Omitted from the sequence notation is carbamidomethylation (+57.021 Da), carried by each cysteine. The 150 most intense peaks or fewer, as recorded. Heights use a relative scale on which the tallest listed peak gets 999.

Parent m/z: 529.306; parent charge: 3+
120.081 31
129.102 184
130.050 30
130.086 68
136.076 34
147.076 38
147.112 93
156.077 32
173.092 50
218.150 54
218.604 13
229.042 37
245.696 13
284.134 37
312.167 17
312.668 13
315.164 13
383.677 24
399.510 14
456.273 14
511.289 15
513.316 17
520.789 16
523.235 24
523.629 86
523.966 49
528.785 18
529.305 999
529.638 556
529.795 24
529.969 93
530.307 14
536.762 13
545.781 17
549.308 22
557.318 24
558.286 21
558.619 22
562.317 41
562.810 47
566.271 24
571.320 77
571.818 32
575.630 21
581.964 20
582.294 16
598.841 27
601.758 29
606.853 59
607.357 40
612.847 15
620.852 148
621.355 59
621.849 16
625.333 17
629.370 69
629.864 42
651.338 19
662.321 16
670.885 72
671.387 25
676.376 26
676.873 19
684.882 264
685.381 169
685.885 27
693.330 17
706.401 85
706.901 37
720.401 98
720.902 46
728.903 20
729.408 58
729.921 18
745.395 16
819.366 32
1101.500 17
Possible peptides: {"KRLDRLEETVQAK": "99%"}
Molecular formula: C67H120N22O22 | Monoisotopic mass: 1584.8948 Da | Explained intensity: 70% | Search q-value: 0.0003 | From protein: Coronin-1A (CORO1A, P31146) | Protein positions: 449-461 | Neutral mass: 1584.896 Da | Stretches of unproven order: R2-D4, R5-E7, E8-T9
Identified fragments: 129.102 y1-18, 130.086 y1-17, 147.112 y1, 218.150 y2, 456.273 b7^2+, 513.316 b4, 523.629 p-17^3+, 523.966 p-17^3+ isotope, 529.305 p^3+, 529.638 p^3+ isotope, 529.969 p^3+ 2nd isotope, 530.307 p^3+ 3rd isotope, 562.317 b9-18^2+, 562.810 b9-17^2+, 571.320 b9^2+, 571.818 b9^2+ isotope, 620.852 b10^2+, 621.355 b10^2+ isotope, 684.882 b11^2+, 685.381 b11^2+ isotope, 685.885 b11^2+ 2nd isotope, 720.401 b12^2+, 720.902 b12^2+ isotope, 729.408 y12^2+

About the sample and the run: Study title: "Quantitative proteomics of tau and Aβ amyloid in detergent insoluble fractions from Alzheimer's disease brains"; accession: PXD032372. Sample origin: Homo sapiens. The sample: material: frontal cortex; clinical group: Alzheimer's disease. The peptides come from proteins digested with Lys-N. Run on Orbitrap Eclipse, fragmented with HCD.